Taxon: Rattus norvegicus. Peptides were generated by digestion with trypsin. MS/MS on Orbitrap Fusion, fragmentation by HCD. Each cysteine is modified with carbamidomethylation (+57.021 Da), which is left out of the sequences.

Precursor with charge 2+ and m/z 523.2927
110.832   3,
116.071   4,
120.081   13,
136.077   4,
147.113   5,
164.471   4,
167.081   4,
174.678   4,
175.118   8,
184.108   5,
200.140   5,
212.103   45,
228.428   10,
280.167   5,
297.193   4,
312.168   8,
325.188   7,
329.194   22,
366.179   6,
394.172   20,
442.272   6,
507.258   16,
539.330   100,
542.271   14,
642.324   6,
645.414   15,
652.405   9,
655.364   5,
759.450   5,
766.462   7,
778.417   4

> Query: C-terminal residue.
Arginine (R)

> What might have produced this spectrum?
(-17.03)-QAPNLPLPGR
P(correct): 99%

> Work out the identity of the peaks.
539.330 is y5; 212.103 is PN internal; 329.194 is y3; 394.172 is b4; 507.258 is b5; 652.405 is y6; 175.118 is y1; 312.168 is y3-NH3; 766.462 is y7; 325.188 is PNL internal; 366.179 is a4; 442.272 is y4; 184.108 is PN-CO internal